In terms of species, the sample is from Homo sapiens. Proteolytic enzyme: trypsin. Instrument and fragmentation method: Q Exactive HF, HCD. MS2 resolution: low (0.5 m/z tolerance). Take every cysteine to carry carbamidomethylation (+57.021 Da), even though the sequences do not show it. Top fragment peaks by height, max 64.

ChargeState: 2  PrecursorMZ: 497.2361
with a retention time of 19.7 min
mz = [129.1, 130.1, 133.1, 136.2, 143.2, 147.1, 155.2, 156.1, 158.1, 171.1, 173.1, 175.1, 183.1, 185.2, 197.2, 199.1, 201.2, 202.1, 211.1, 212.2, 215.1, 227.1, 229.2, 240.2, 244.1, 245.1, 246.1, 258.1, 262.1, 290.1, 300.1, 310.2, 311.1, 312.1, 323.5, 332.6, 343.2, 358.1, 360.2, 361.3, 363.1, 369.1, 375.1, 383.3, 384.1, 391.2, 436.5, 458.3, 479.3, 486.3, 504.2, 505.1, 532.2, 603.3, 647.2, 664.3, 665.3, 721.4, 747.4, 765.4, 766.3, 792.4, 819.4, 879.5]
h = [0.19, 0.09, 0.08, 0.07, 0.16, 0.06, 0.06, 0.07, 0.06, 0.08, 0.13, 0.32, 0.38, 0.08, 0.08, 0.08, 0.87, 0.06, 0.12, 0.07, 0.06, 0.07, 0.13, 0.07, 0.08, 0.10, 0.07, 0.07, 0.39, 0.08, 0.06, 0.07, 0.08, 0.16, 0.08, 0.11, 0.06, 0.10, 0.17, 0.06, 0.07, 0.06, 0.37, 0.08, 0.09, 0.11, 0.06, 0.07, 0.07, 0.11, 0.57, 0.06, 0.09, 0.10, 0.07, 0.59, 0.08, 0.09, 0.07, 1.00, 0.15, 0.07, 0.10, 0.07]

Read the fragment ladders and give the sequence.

With a charge of 2+, the precursor at m/z 497.2361 amounts to 992.458 Da as a neutral molecule.

The y series goes from the C-terminus, and its starting value is water plus a proton (19.018):
y1 175.1: +156.1 = R
y2 262.1: +87.0 = S
y3 375.1: +113.0 = L/I
y4 504.2: +129.1 = E
y5 664.3: +160.1 = C(+57.02)
y6 765.4: +101.1 = T
Remaining mass between the last y ion and MH+: 228.1 = a gap that fits D + L/I, or E + V, or M + P, or N + N (order open)

b series read N-terminus first; origin at a proton (1.007):
b2 229.2: +228.2 = a gap that fits D + L/I, or E + V, or M + P, or N + N (order open)
b(n) 819.4: +590.2 = a gap, not read here
Whole peptide (MH+, less water) minus the last b ion: 156.1 = R

The steps fix [228.2 Da]TCELSR, where a mass stands for residues that they leave open. L stands for leucine or isoleucine, which have the same mass.

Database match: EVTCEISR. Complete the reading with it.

The gap of 228.2 is EV, calculated 228.111.
The whole peptide comes to 992.460 Da, against 992.458 measured.

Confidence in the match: very strong
Peak assignments: y6 (765.4) | a2 (201.2) | y5 (664.3) | y4 (504.2) | y2 (262.1) | y3 (375.1) | y1 (175.1) | b3-H2O (312.1) | y6 isotope (766.3) | b2 (229.2) | b2-H2O (211.1) | y4-H2O (486.3) | y5(2+) (332.6) | b7 (819.4) | y2-NH3 (245.1) | y3-NH3 (358.1) | y6(2+) (383.3) | y2-H2O (244.1) | y5 isotope (665.3) | y5-NH3 (647.2) | y6-H2O (747.4) | y4 isotope (505.1) | y1-NH3 (158.1)